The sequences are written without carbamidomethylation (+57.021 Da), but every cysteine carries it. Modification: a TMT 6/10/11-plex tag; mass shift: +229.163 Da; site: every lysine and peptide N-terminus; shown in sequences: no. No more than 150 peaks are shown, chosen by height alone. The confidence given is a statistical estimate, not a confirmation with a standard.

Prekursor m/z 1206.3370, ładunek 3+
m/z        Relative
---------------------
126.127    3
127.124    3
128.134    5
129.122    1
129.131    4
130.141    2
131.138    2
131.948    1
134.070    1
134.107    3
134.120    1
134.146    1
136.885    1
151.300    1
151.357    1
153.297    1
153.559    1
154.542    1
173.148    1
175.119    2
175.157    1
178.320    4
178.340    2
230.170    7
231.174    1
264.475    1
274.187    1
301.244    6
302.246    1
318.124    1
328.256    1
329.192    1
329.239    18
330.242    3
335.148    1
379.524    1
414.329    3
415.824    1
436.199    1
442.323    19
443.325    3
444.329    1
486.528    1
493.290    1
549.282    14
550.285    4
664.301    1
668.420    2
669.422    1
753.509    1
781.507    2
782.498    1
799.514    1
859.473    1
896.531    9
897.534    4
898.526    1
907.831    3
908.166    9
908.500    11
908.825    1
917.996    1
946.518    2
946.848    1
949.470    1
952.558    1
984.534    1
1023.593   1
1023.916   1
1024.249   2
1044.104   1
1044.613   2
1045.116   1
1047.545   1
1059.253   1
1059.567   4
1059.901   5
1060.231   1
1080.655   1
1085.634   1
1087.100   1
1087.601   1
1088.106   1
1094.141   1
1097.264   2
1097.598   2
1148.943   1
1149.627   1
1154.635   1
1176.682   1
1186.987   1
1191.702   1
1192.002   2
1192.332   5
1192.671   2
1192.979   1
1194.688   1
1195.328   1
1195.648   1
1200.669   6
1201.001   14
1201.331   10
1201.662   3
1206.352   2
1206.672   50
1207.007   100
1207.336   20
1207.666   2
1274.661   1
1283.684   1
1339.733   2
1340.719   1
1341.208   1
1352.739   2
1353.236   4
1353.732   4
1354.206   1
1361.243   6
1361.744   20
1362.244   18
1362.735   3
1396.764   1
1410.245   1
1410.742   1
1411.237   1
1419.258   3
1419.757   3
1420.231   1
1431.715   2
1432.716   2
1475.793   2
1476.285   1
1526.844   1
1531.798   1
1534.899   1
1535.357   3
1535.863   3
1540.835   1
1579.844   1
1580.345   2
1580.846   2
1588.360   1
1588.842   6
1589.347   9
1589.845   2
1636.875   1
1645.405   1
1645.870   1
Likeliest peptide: VIPELN(deam)GKLTGMAFRVPTANVSVVDLTCR [high]
Elemental formula: C154[13C]8H272N40[15N]2O46S2 | Calculated mass: 3615.9886 Da | Explained intensity: 34% | Protein: Glyceraldehyde-3-phosphate dehydrogenase (GAPDH, P04406) | Taxon: Homo sapiens | Neutral mass: 3615.989 Da
Interpreted peaks:
442.323,b2
329.239,b1
1201.001,precursor-NH3+++ isotope
549.282,y4
1201.331,precursor-NH3+++ 2nd isotope
896.531,b6
230.170,cleaved tag
1361.243,y23++
1200.669,precursor-NH3+++
301.244,a1
128.134,tag reporter
550.285,y4 isotope
1353.236,y23-NH3++ isotope
897.534,b6 isotope
1353.732,y23-NH3++ 2nd isotope
129.131,tag reporter
127.124,tag reporter
443.325,b2 isotope
414.329,a2
126.127,tag reporter
1201.662,precursor-NH3+++ 3rd isotope
330.242,b1 isotope
175.119,y1
668.420,b4
130.141,tag reporter
131.138,tag reporter
1580.345,y27-NH3++ isotope
1352.739,y23-NH3++
1580.846,y27-NH3++ 2nd isotope
1431.715,y13
781.507,b5
1044.613,b15++ isotope
1432.716,y13 isotope
1579.844,y27-NH3++
1411.237,y24-NH3++ 2nd isotope
669.422,b4 isotope
1588.360,y27++
335.148,y2
1045.116,b15++ 2nd isotope
302.246,a1 isotope
664.301,y5
1044.104,b15++
1410.742,y24-NH3++ isotope
1410.245,y24-NH3++
231.174,cleaved tag isotope
949.470,y8
753.509,a5
436.199,y3
444.329,b2 2nd isotope
318.124,y2-NH3

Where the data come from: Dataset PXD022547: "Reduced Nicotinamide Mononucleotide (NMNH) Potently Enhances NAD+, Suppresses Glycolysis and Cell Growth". The analysed material came from Homo sapiens. Experimental condition: material: cultured cells. The proteins had been digested by trypsin. Run on Orbitrap Fusion Lumos, fragmented with HCD.